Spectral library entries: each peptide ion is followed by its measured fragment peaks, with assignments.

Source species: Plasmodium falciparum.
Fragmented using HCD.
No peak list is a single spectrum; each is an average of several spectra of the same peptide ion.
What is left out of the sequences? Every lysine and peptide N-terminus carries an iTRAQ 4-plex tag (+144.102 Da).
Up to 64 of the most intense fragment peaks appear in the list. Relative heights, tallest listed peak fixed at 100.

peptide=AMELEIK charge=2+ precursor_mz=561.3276
110.071 8
136.076 8
143.093 3
145.109 22 whole tag
158.092 4
163.119 5
175.119 9
188.151 3 a1+
213.087 3
216.146 7 b1+
221.104 3
228.183 3
246.193 8
267.091 3
269.107 4
274.189 4 y1-NH3+
288.204 3
291.215 100 y1+
301.199 4
316.205 7
345.225 8
347.187 5 b2+
348.237 12
362.253 4
378.247 7
390.284 6
402.248 9
404.300 73 y2+
405.259 3
420.258 5
448.233 6 a3+
454.280 4
461.213 3
473.760 7
476.230 35 b3+
477.280 4
487.263 4
511.302 5
515.332 16 y3-H2O+
517.384 17
529.803 3
533.343 20 y3+
551.370 8
552.322 8 precursor-H2O++
557.308 4
577.778 5
584.294 5
588.312 3
589.315 21 b4+
632.412 6
640.346 3
646.274 3
646.356 3
646.427 30 y4+
662.405 4
680.413 8
718.358 26 b5+
729.466 3
757.459 4 y5-H2O+
775.471 13 y5+
809.453 8
831.445 5 b6+
906.511 18 y6+
977.548 27
Match confidence: secure, 99%

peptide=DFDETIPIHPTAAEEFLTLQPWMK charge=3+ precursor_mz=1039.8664
110.072 48 immonium H
136.076 8
145.108 8 whole tag
159.092 4 immonium W
171.113 4 PT-CO internal
175.119 4
181.098 6 PT-H2O internal
183.150 6
187.145 4 TI-CO internal
188.151 4
199.108 5 PT internal
215.139 6 TI internal
235.120 11 HP internal
242.150 3 LQ internal
252.135 7 PTA-H2O internal
256.145 6 PW-CO internal
260.137 15 b1+
270.145 8 PTA internal
279.146 4
284.140 10 PW internal
291.216 50 y1+
301.199 7
320.209 3
341.182 7 PTAA internal
348.204 9 PIH internal
407.206 5 b2+
420.256 3
422.256 38 y2+
470.225 8 PTAAE internal
522.233 47 b3+
599.267 9 PTAAEE internal
606.806 8 b9++
608.337 13 y3+
651.276 21 b4+
688.379 3
703.385 6
705.389 100 y4+
708.292 8
734.313 45 b5-H2O+
741.373 4 b12++
746.336 6
752.324 38 b5+
776.891 5 b13++
815.439 7
816.423 20 y5-NH3+
819.405 4
821.380 6
833.450 7 y5+
837.413 5 a6+
841.414 9 b14++
847.397 31 b6-H2O+
865.408 38 b6+
905.936 17 b15++
942.464 3
946.541 6 y6+
962.459 7 b7+
965.474 3
979.471 10 b16++
1036.011 4 b17++
1047.581 12 y7+
1075.545 11 b8+
1077.536 8 b18-H2O++
1093.531 3
1212.605 7 b9+
Match confidence: secure, 99%

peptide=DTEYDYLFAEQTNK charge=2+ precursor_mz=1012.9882
110.071 11
129.102 5
136.076 15 immonium Y
145.108 22 whole tag
175.119 6
185.092 3
188.151 14
201.124 3
212.103 3
216.098 3 TN internal
228.135 4
228.183 11
231.062 5
244.093 3
246.193 3
260.136 31 b1+
279.098 4 YD internal
291.215 54 y1+
301.200 3
333.190 5 a2+
343.174 4 b2-H2O+
361.184 15 b2+
388.100 6
388.232 10 y2-NH3+
388.268 7
392.182 3 DYL internal
402.247 4
404.300 4
405.259 32 y2+
418.205 4
442.162 3 YDY internal
446.201 17
462.233 17 a3+
472.217 9 b3-H2O+
488.295 3 y3-H2O+
490.227 60 b3+
501.184 6
506.306 38 y3+
572.221 5
616.355 7 y4-H2O+
617.339 19 y4-NH3+
625.296 12 a4+
634.365 19 y4+
653.291 21 b4+
670.319 3
745.399 6 y5-H2O+
746.387 3 y5-NH3+
750.308 8 b5-H2O+
763.408 17 y5+
766.312 3
767.318 4
768.318 100 b5+
817.420 4 y6-NH3+
834.445 27 y6+
903.386 10 a6+
931.382 31 b6+
964.496 5
981.514 25 y7+
1004.478 4 precursor-NH3++
1044.465 13 b7+
1094.597 8 y8+
1191.533 3 b8+
1257.661 7 y9+
1372.691 5 y10+
Match confidence: secure, 99%

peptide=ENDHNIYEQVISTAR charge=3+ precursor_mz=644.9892
101.071 8 immonium Q
102.055 13 immonium E
110.072 60 immonium H
129.103 18
130.087 8
136.076 53 immonium Y
145.109 33 whole tag
147.113 12
175.120 27 y1+
183.113 7 IS-H2O internal
199.181 9
200.140 8 NI-CO internal
201.124 7 IS internal
213.088 11
215.140 12
227.176 8
228.135 11 NI internal
228.183 11
229.119 8
246.158 9 y2+
258.194 8
260.137 15
260.198 9
279.135 12
288.102 19
291.216 93
299.160 14
301.201 7
306.648 31
320.645 35 b4++
347.169 11
348.237 16
359.140 22
363.669 8
373.222 15
377.667 100 b5++
385.210 7
390.285 8
404.301 15
406.244 8
411.698 11
420.211 16
434.208 17 b6++
434.238 11 y4+
460.254 22
486.308 11
503.224 26 b3+
513.318 12
544.361 26
547.322 23 y5+
569.314 10
580.263 7 b8++
597.313 12
633.339 11
640.282 15 b4+
754.323 14 b5+
774.457 18 y7+
803.409 8
862.451 7
867.412 9 b6+
903.495 24 y8+
1062.532 11
1066.554 21 y9+
1143.582 8
Match confidence: secure, 99%

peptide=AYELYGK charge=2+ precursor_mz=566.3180
110.071 3
136.076 20 immonium Y
145.109 24 whole tag
163.120 3
175.119 2
188.151 5 a1+
202.086 3
207.113 6
216.146 9 b1+
228.183 3
235.107 2
246.193 4
291.215 56 y1+
303.178 2
348.236 76 y2+
351.215 3 a2+
362.253 8
378.248 2
379.210 7 b2+
388.268 4
390.283 4
402.247 5
404.299 8
405.258 3
413.225 4
420.259 3
454.279 6
461.319 3
480.256 11 a3+
501.352 5
508.252 71 b3+
511.300 100 y3+
519.326 2
520.266 3
532.998 2
533.333 9
533.667 3
539.336 2
544.864 3
545.320 3
546.325 7
555.328 5
557.308 10 precursor-H2O++
589.343 3
592.886 3
593.341 6 a4+
593.386 6
621.337 37 b4+
624.384 65 y4+
634.906 2
684.367 3
702.398 10
707.708 5
708.040 3
708.372 3
735.416 8 y5-H2O+
753.426 23 y5+
784.399 5 b5+
803.447 3
859.426 3
886.437 3
916.490 31 y6+
987.526 30
989.516 10
Match confidence: secure, 99%

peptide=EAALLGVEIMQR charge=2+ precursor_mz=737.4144
110.071 12
126.091 8
129.102 12 GV-CO internal
136.076 10
145.109 27 whole tag
157.097 5 GV internal
163.119 6
197.128 6
209.128 11
213.087 6
223.992 9
246.156 12 a1+
251.988 29
252.170 6
274.152 14 b1+
291.215 71
301.198 6
317.194 6 a2+
337.186 10
345.189 53 b2+
351.057 19
378.247 6
379.051 13
381.212 5
388.230 20 a3+
400.166 6
402.247 8
404.298 24
410.261 9
414.219 6
416.226 100 b3+
428.274 34
434.218 10 y3+
450.088 9
475.336 31
499.311 33
501.316 33 a4+
506.305 7
529.310 77 b4+
541.309 7
547.303 34 y4+
551.803 7
583.313 10
590.363 10
597.308 8
604.322 8
608.825 6
612.394 16
642.395 24 b5+
654.330 23
662.326 42
676.343 14 y5+
683.432 9
687.415 31
699.416 21 b6+
775.413 11 y6+
797.476 9
798.483 9 b7+
832.434 76 y7+
868.511 19
927.527 9 b8+
945.518 50 y8+
1058.597 12 y9+
1129.641 7 y10+
Match confidence: secure, 99%